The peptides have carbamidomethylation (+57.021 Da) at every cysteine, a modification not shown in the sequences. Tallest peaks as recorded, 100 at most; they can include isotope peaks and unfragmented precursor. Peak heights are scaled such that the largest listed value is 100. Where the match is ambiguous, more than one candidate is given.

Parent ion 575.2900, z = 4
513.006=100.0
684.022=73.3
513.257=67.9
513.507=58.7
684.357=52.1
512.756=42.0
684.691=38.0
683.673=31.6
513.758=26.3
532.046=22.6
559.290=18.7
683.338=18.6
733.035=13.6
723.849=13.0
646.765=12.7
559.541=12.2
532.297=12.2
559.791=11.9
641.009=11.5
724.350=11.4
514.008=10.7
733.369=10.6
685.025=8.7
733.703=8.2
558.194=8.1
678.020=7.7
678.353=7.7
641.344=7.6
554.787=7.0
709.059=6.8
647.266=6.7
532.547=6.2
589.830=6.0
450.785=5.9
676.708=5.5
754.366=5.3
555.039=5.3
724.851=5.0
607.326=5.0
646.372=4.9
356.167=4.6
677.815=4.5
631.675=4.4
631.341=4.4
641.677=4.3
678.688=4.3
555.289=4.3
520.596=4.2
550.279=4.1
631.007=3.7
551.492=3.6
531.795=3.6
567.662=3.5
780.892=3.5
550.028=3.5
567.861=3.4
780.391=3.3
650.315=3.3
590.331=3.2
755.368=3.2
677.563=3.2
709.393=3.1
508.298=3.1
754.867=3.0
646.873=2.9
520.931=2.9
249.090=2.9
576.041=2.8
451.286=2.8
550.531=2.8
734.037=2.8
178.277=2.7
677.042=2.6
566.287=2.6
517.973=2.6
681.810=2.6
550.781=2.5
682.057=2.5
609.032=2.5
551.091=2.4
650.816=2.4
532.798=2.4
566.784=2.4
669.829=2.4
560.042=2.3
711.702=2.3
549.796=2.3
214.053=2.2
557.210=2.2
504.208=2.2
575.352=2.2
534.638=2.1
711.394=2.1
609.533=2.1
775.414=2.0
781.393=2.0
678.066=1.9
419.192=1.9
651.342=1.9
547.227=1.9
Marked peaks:
mz,ion
450.785,y7++
508.298,y8++ +D
589.830,y9++ +Y
646.372,y10++ +L
775.414,y12++ +EE
607.326,y14+++ +NR
641.009,y15+++ +T
684.022,y16+++ +E
733.035,y17+++ +M[Oxidation]
550.028,y17++++
249.090,b2 +TM[Oxidation]
504.208,b8++
559.290,parent-CH4SO++++
451.286,y7++ isotope
550.279,y17++++ isotope
550.531,y17++++ 2nd isotope
550.781,y17++++ 3rd isotope
559.541,parent-CH4SO++++ isotope
559.791,parent-CH4SO++++ 2nd isotope
560.042,parent-CH4SO++++ 3rd isotope
590.331,y9++ isotope
641.344,y15+++ isotope
641.677,y15+++ 2nd isotope
646.873,y10++ isotope
684.357,y16+++ isotope
684.691,y16+++ 2nd isotope
685.025,y16+++ 3rd isotope
733.369,y17+++ isotope
733.703,y17+++ 2nd isotope
734.037,y17+++ 3rd isotope
Ranked matches:
1. TM[Oxidation]ETNREELYDLLETLRR (secure, 99%)
Modified residues: oxidation on M2; Molecular formula: C96H160N28O35S; Calculated monoisotopic mass: 2297.1322 Da; Mass error: -0.6 ppm; Backbone bonds with an ion: 9 of 17; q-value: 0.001; Taxon: Mus musculus

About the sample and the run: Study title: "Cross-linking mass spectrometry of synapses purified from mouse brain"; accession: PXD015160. The sample was sourced from Mus musculus. Synaptosomes cross-linked with 1 mM DSSO, urea denaturation, DTT/iodoacetamide, Lys-C and trypsin digestion, C18 desalting, SCX fractionation; C18 reversed-phase LC, Orbitrap Fusion CID-MS2-MS3-ETD-MS2. Sample conditions: material: hippocampal synaptosomes; treatment: DSSO cross-linking. The proteins were cleaved with trypsin. Measured on LTQ Orbitrap (CID).